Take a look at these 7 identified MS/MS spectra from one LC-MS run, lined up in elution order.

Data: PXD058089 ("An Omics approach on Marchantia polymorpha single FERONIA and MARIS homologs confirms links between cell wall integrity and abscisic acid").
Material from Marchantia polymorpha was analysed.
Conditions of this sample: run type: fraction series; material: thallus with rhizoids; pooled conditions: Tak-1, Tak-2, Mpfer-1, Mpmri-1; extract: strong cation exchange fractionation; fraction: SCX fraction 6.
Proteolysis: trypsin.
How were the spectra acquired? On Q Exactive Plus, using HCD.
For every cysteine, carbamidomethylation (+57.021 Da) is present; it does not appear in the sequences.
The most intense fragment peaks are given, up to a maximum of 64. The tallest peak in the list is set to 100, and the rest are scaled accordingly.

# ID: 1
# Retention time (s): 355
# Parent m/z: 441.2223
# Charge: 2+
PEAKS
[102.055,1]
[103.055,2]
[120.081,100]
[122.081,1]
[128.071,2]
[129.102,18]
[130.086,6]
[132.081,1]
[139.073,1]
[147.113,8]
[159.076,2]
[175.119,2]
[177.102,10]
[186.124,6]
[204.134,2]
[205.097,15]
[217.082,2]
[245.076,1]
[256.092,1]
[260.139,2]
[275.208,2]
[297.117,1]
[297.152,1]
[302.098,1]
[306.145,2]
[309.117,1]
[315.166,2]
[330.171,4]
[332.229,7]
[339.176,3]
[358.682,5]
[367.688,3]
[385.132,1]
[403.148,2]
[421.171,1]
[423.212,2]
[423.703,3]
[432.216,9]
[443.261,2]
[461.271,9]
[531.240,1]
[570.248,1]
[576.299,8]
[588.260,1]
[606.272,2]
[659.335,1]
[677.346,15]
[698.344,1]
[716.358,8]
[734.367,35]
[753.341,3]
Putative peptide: FGTDEGKK (high)
Theoretical neutral mass: 880.4290 Da | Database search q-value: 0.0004 | Stretches of unproven order: none
Annotation: 102.055 -> imm E, 120.081 -> imm F, 129.102 -> y1-H2O, 130.086 -> y1-NH3, 147.113 -> y1, 159.076 -> internal GT, 177.102 -> a2, 186.124 -> internal GK, 205.097 -> b2, 217.082 -> internal TD, 245.076 -> internal DE, 275.208 -> y2, 302.098 -> internal DEG, 306.145 -> b3, 315.166 -> internal EGK, 330.171 -> y6-H2O^2, 332.229 -> y3, 339.176 -> y6^2, 358.682 -> y7-H2O^2, 367.688 -> y7^2, 403.148 -> internal GTDE, 421.171 -> b4, 432.216 -> parent-H2O^2, 443.261 -> y4-H2O, 461.271 -> y4, 576.299 -> y5, 659.335 -> y6-H2O, 677.346 -> y6, 716.358 -> y7-H2O, 734.367 -> y7

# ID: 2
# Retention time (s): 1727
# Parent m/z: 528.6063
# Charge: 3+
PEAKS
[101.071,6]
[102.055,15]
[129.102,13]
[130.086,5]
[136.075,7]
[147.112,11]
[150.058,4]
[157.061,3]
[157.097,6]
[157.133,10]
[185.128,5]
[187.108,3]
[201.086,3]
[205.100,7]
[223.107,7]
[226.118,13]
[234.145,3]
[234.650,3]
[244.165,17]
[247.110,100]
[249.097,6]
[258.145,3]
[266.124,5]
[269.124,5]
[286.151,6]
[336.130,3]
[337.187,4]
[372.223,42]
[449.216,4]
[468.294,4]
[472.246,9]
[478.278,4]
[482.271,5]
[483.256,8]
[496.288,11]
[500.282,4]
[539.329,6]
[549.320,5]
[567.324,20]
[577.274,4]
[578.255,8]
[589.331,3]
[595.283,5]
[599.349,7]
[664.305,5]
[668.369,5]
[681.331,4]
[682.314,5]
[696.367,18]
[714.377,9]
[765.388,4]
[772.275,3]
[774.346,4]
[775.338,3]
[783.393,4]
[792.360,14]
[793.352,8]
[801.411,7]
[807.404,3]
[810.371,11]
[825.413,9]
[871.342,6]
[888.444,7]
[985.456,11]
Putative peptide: ERPLAESSDVQPQK (high)
Theoretical neutral mass: 1582.7951 Da | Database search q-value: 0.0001 | Stretches of unproven order: E1-R2, P3-L4, P12-Q13
Annotation: 101.071 -> imm Q, 102.055 -> a1, 129.102 -> y1-H2O, 130.086 -> y1-NH3, 147.112 -> y1, 258.145 -> y2-NH3, 269.124 -> b2-NH3, 286.151 -> b2, 372.223 -> y3, 468.294 -> a4, 478.278 -> b4-H2O, 482.271 -> y4-H2O, 483.256 -> y4-NH3, 496.288 -> b4, 500.282 -> y4, 539.329 -> a5, 567.324 -> b5, 599.349 -> y5, 668.369 -> a6, 696.367 -> b6, 714.377 -> y6, 765.388 -> b7-H2O, 783.393 -> b7, 801.411 -> y7, 888.444 -> y8, 985.456 -> b9

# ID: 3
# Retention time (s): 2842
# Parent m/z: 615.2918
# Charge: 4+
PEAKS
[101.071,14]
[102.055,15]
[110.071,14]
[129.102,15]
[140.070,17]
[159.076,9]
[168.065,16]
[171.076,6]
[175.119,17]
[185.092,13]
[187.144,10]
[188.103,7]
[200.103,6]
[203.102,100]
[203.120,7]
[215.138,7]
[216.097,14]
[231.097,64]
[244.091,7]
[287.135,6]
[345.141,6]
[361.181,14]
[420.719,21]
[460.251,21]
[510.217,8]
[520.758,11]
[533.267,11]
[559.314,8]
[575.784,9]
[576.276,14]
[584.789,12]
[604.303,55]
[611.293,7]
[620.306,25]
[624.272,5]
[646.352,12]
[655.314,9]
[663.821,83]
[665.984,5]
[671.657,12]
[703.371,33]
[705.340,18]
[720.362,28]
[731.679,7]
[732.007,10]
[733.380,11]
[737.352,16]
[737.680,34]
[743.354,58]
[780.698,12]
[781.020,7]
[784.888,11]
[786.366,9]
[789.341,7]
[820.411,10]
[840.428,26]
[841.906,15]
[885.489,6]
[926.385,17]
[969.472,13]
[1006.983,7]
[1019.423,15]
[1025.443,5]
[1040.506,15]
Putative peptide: TENTSDKNELSAQAEHVATQER (high)
Theoretical neutral mass: 2457.1368 Da | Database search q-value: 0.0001 | Stretches of unproven order: S5-K7, T19-E21
Annotation: 101.071 -> imm Q, 102.055 -> imm E, 110.071 -> imm H, 159.076 -> internal SA, 175.119 -> y1, 188.103 -> internal NT-CO, 200.103 -> internal AQ, 203.102 -> a2, 216.097 -> internal NT, 231.097 -> b2, 244.091 -> internal EN, 287.135 -> y2-NH3, 345.141 -> b3, 420.719 -> y7^2, 510.217 -> b9^2, 520.758 -> y9^2, 533.267 -> y4, 575.784 -> y10-H2O^2, 576.276 -> y10-NH3^2, 584.789 -> y10^2, 604.303 -> y5, 620.306 -> y11^2, 655.314 -> y12-NH3^2, 663.821 -> y12^2, 671.657 -> y18^3, 703.371 -> y6, 705.340 -> y19^3, 720.362 -> y13^2, 743.354 -> y20^3, 784.888 -> y14^2, 786.366 -> y21^3, 840.428 -> y7, 841.906 -> y15^2, 969.472 -> y8, 1006.983 -> y18^2, 1019.423 -> b9, 1040.506 -> y9

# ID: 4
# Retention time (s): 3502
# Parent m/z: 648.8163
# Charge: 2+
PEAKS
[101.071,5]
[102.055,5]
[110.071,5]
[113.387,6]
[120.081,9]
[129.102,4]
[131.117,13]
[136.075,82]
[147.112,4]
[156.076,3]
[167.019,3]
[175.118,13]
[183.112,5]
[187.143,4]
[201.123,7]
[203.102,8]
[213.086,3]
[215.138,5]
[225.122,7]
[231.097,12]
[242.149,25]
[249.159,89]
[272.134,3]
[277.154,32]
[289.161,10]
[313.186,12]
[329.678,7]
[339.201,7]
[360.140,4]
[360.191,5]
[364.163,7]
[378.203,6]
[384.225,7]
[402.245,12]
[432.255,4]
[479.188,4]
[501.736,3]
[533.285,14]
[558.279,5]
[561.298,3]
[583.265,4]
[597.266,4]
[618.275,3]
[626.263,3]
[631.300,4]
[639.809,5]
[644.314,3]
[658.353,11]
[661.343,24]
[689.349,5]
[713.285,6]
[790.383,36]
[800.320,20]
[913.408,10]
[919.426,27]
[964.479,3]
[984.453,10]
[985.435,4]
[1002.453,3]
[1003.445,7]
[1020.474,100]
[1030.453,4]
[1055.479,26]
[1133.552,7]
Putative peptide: LQAAISSFDCGK (high)
Theoretical neutral mass: 1295.6180 Da | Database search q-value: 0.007 | Stretches of unproven order: L1-Q2, C10-G11
Annotation: 101.071 -> imm Q, 120.081 -> imm F, 129.102 -> y1-H2O, 147.112 -> y1, 225.122 -> b2-NH3, 242.149 -> b2, 313.186 -> b3, 364.163 -> y3, 384.225 -> b4, 479.188 -> y4, 583.265 -> y11-H2O^2, 626.263 -> y5, 639.809 -> parent-H2O^2, 713.285 -> y6, 800.320 -> y7, 913.408 -> y8, 984.453 -> y9, 1055.479 -> y10
Probably co-isolated: YLTEEQMLNR, 2+, precursor 648.82. Ions: 175.118 -> y1, 277.154 -> b2, 289.161 -> y2, 378.203 -> b3, 402.245 -> y3, 533.285 -> y4, 661.343 -> y5, 790.383 -> y6, 919.426 -> y7, 1020.474 -> y8, 1133.552 -> y9

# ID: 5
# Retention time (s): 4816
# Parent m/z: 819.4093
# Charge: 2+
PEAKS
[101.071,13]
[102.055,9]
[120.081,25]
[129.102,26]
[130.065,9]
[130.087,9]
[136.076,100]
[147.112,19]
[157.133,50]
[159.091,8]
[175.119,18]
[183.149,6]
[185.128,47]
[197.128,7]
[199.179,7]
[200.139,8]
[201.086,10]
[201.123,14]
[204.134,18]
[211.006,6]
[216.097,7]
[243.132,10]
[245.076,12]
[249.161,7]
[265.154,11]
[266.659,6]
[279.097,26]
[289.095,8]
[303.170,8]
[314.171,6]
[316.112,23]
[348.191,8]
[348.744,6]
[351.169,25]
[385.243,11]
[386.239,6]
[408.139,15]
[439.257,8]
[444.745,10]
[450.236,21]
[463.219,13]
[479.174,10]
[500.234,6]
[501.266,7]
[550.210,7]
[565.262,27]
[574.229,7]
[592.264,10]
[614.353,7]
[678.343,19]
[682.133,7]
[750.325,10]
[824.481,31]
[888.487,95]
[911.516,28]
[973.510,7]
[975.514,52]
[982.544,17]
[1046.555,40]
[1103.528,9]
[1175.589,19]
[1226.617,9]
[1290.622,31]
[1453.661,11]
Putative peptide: ALYDEASPILDVM(+15.99)GK (high)
Theoretical neutral mass: 1636.8018 Da | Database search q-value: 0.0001 | Stretches of unproven order: A1-L2, P8-I9
Annotation: 102.055 -> imm E, 129.102 -> y1-H2O, 130.087 -> y1-NH3, 136.076 -> imm Y, 147.112 -> y1, 157.133 -> a2, 185.128 -> b2, 201.086 -> internal EA, 204.134 -> y2, 245.076 -> internal DE, 279.097 -> internal YD, 316.112 -> internal DEA, 348.191 -> b3, 351.169 -> y3, 386.239 -> y4-CH4SO, 408.139 -> internal YDE, 439.257 -> internal PILD, 444.745 -> y8^2, 450.236 -> y4, 463.219 -> b4, 479.174 -> internal YDEA, 501.266 -> y5-CH4SO, 565.262 -> y5, 592.264 -> b5, 614.353 -> y6-CH4SO, 678.343 -> y6, 750.325 -> b7, 824.481 -> y8-CH4SO, 888.487 -> y8, 911.516 -> y9-CH4SO, 975.514 -> y9, 1046.555 -> y10, 1175.589 -> y11, 1226.617 -> y12-CH4SO, 1290.622 -> y12, 1453.661 -> y13

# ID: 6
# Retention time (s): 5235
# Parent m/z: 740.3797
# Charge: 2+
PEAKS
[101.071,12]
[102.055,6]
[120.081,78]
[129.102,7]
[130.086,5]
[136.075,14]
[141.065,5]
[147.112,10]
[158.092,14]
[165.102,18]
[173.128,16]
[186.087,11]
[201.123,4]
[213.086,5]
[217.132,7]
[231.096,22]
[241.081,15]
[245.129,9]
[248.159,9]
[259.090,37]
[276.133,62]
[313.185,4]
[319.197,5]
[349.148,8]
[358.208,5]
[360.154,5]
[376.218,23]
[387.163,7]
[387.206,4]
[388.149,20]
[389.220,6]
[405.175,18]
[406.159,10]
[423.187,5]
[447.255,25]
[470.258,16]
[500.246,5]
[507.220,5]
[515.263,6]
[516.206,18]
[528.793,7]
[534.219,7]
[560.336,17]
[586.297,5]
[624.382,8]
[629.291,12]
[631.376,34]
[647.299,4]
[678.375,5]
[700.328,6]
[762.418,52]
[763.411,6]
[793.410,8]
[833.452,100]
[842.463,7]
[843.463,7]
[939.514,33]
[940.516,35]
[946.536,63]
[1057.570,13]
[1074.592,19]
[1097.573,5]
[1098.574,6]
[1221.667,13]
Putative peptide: EEFQLAMALAGATK (high)
Theoretical neutral mass: 1478.7439 Da | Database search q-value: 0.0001 | Stretches of unproven order: none
Annotation: 101.071 -> imm Q, 102.055 -> a1, 120.081 -> imm F, 129.102 -> y1-H2O, 130.086 -> y1-NH3, 147.112 -> y1, 231.096 -> a2, 241.081 -> b2-H2O, 248.159 -> y2, 259.090 -> b2, 276.133 -> internal FQ, 313.185 -> internal QLA, 319.197 -> y3, 358.208 -> y4-H2O, 376.218 -> y4, 387.163 -> internal EFQ-H2O, 387.206 -> internal LAMA, 388.149 -> b3-H2O, 389.220 -> internal FQL, 405.175 -> internal EFQ, 406.159 -> b3, 447.255 -> y5, 516.206 -> b4-H2O, 528.793 -> y11-H2O^2, 534.219 -> b4, 560.336 -> y6, 629.291 -> b5-H2O, 631.376 -> y7, 647.299 -> b5, 700.328 -> b6-H2O, 762.418 -> y8, 833.452 -> y9, 946.536 -> y10, 1057.570 -> y11-NH3, 1074.592 -> y11, 1221.667 -> y12

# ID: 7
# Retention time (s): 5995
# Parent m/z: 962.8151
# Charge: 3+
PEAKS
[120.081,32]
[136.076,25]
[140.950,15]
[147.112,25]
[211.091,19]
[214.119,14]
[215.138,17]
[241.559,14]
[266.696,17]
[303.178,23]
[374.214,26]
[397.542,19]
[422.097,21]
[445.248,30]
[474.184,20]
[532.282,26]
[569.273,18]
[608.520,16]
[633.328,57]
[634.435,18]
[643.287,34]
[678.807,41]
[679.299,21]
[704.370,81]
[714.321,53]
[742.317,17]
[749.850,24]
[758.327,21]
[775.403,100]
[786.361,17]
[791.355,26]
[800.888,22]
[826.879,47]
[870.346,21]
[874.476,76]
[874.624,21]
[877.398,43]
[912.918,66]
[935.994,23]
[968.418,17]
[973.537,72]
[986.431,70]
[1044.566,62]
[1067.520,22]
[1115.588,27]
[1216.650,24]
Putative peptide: VDGSDGNLEVPMAAAATATAAVVAATSAAAGR (fairly high)
Theoretical neutral mass: 2885.4189 Da | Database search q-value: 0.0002 | Stretches of unproven order: V1-D5, G6-L8, E9-V10, P11-A18, T19-A20, A30-R32
Annotation: 214.119 -> internal AAA, 303.178 -> y3, 374.214 -> y4, 445.248 -> y5, 474.184 -> b5, 532.282 -> y6, 633.328 -> y7, 704.370 -> y8, 758.327 -> b8, 775.403 -> y9, 870.346 -> b9-NH3, 874.476 -> y10, 968.418 -> b10-H2O, 973.537 -> y11, 986.431 -> b10, 1044.566 -> y12, 1216.650 -> y14